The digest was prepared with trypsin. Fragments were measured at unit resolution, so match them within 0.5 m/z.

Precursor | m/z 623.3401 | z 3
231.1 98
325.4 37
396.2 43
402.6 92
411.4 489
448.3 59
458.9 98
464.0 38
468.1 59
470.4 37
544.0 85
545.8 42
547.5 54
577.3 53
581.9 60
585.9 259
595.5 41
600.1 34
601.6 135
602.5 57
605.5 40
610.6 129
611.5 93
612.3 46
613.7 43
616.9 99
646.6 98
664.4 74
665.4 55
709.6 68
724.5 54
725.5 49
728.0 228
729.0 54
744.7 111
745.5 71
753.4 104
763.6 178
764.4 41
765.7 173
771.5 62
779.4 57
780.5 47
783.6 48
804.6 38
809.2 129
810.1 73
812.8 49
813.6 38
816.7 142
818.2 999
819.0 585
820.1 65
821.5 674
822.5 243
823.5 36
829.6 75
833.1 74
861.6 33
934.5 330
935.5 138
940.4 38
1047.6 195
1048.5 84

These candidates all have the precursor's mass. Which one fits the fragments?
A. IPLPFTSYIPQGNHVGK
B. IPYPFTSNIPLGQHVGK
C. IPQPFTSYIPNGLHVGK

C, that is, IPQPFTSYIPNGLHVGK. b and y ions matched in the spectrum: 7 for A, 4 for B and 13 for C.

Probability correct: 0.99
Peak labels:
- y8++, 411.4
- b8-H2O++ or y9-H2O++, 458.9
- y16+++, 585.9
- y7, 724.5
- b7-H2O, 753.4
- y14++, 765.7
- b7, 771.5
- b14++, 783.6
- y8, 821.5
- y8 isotope, 822.5
- y15++, 829.6
- b15++, 833.1
- b16++, 861.6
- b8 or y9, 934.5
- b9, 1047.6
- b9 isotope, 1048.5